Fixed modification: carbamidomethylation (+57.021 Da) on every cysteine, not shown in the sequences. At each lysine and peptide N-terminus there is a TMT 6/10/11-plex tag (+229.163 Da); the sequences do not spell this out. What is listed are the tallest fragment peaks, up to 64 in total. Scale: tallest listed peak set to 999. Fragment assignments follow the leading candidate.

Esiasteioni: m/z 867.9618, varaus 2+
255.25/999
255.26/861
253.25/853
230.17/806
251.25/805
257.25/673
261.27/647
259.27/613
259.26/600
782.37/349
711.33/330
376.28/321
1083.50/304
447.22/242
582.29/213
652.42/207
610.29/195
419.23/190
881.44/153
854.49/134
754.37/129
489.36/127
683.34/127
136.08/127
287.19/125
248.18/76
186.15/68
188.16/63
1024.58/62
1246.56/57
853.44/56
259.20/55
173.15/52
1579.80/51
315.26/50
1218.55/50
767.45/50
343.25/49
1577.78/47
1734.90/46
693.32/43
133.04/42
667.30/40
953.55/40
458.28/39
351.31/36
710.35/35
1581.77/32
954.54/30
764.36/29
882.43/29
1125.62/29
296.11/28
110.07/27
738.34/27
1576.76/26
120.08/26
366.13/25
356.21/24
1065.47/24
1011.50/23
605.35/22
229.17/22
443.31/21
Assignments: 376.28 (y1), 489.36 (y2), 652.42 (y3), 767.45 (y4), 854.49 (y5), 953.55 (y6), 1024.58 (y7), 287.19 (b1), 447.22 (b2), 610.29 (b3), 711.33 (b4), 782.37 (b5), 881.44 (b6), 1083.50 (b8), 1246.56 (b9), 693.32 (b4-H2O), 764.36 (b5-H2O), 259.20 (a1), 419.23 (a2), 582.29 (a3), 683.34 (a4), 754.37 (a5), 853.44 (a6), 366.13 (internal-SDY), 133.04 (imm. C(cam)), 136.08 (imm. Y), 230.17 (intact tag)
Candidates, best first:
#1 GCYTAVSDYLK: near certain
Modified residues: only the fixed ones
Precursor error: +1.5 ppm
Explained intensity: 39%
Bond coverage: 10 of 10
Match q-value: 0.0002
From protein: Tetraspanin-18 (MGAL_10B049600, A0A8B6H2G9)
Residues: 227-237
Species: Mytilus galloprovincialis
Residues whose order the peaks leave open: none

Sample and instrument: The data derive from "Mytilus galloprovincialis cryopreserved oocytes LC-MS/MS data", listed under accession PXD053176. Sample origin: Mytilus galloprovincialis. Recorded for this sample: material: oocytes; multiplexed conditions: seawater control, DMSO 1.5 M, ethylene glycol 1.5 M, each cryoprotectant with flash freezing or monitored slow freezing; fraction: 5. The enzyme used for digestion was trypsin. Tandem mass spectra were obtained on LTQ Orbitrap Elite.